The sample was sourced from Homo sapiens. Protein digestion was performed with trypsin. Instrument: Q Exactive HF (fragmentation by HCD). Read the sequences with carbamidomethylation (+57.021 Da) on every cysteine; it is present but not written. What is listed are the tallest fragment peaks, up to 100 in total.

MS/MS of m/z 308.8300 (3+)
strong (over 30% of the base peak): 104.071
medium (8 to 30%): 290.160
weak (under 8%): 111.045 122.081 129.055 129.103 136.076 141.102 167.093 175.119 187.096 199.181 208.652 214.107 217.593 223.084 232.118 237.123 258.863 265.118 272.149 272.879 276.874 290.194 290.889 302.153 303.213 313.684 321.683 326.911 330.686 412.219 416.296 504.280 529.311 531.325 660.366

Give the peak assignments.
ion	m/z
immonium Y	136.076
y1	175.119
y3^2+	208.652
a2	237.123
b2	265.118
y2	303.213
y5-H2O^2+	321.683
y5^2+	330.686
y6^2+	412.219
y3	416.296
y4	531.325
y5	660.366

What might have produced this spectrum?
TYEDLKR (prob. 99%)

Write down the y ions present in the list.
y1, y2, y3, y4, y5 and y6.